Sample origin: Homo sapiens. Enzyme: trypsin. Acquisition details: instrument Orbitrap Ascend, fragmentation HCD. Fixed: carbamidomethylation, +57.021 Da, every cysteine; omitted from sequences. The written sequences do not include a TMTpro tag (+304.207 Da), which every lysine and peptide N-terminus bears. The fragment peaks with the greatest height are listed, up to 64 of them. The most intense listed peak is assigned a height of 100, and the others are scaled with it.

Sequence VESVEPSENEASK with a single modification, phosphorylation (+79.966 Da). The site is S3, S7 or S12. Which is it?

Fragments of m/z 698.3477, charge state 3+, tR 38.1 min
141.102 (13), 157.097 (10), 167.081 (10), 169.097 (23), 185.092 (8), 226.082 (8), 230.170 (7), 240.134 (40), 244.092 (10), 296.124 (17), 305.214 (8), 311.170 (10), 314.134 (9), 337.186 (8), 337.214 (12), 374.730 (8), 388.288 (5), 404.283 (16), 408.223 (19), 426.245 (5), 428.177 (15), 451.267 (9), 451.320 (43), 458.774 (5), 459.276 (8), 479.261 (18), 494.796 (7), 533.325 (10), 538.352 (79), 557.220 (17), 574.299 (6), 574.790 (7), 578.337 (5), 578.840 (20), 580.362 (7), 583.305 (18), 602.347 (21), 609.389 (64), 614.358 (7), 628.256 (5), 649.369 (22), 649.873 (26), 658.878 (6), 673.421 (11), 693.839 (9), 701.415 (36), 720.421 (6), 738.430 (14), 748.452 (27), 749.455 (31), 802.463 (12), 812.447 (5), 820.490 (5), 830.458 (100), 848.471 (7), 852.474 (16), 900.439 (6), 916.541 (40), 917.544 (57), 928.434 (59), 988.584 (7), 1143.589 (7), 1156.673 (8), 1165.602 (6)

There is a fit between y8++ at 583.305, b5+ at 928.434 and y8+ at 1165.602 and S3, and none between y8++ at 583.305, b5+ at 928.434 and y8+ at 1165.602 and S7. y2+ at 538.352, y3+ at 609.389 and b5+ at 928.434 can be matched with the modification on S3, but not with it on S12. The modification is placed on S3, which gives VES(ph)VEPSENEASK.

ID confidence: 0.99
Peaks accounted for:
830.458  b5-H3PO4+
538.352  y2+
609.389  y3+
928.434  b5+
451.320  y1+
701.415  b4-H3PO4+
602.347  b3-H3PO4+
583.305  y8++
557.220  int(PSENE)
296.124  int(EPS-H2O)
404.283  b1+
852.474  y5+
428.177  int(PSEN)
738.430  y4+
533.325  b2+
157.097  int(PS-CO)
244.092  int(EN)
167.081  int(PS-H2O)
314.134  int(EPS)
226.082  int(EN-H2O)
185.092  int(PS)
305.214  whole tag
1143.589  b8-H3PO4+
574.790  y8-NH3++
900.439  a5+
720.421  y4-H2O+
574.299  y8-H2O++
1165.602  y8+
628.256  int(PSENEA)